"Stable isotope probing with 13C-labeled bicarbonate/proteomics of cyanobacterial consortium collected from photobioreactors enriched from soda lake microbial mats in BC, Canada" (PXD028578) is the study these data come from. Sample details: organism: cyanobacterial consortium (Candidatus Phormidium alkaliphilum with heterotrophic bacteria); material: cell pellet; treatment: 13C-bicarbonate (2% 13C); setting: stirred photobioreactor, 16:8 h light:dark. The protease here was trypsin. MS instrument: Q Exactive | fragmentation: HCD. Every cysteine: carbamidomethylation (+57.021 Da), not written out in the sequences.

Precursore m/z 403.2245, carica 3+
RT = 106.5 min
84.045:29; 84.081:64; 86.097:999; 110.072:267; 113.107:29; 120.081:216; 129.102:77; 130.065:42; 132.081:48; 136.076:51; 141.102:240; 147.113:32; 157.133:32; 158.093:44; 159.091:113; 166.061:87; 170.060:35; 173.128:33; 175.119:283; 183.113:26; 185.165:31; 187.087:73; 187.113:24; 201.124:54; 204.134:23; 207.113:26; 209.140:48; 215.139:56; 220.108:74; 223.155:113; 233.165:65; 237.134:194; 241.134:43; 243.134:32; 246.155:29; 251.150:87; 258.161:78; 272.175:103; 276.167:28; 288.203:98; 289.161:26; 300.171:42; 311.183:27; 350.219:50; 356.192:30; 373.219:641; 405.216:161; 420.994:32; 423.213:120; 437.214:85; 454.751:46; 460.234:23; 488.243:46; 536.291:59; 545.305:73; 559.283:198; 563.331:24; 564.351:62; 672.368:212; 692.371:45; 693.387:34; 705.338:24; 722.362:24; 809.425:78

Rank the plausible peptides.
LWVHIADPTR
Assignment confidence: very high, 99%
Lower-ranked matches: none

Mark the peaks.
immonium L/I (86.097) | immonium H (110.072) | y1-17 (158.093) | immonium W (159.091) | y1 (175.119) | y3^2+ (187.113) | int(VH-28) (209.140) | int(HI-28) (223.155) | int(VH) (237.134) | int(HI) (251.150) | a2 (272.175) | y2 (276.167) | b2 (300.171) | int(VHI) (350.219) | y3-17 (356.192) | y3 (373.219) | y7^2+ (405.216) | int(WVH) (423.213) | int(HIAD) (437.214) | y8^2+ (454.751) | y4 (488.243) | y5 (559.283) | y6 (672.368) | y7 (809.425)

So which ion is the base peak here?
The m/z 86.097 peak is immonium L/I, meaning the immonium ion of leucine or isoleucine.

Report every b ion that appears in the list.
b2.

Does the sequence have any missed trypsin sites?
The peptide contains none.

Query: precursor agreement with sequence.
Taking 403.2243 as the calculated m/z, the error equals +0.6 ppm.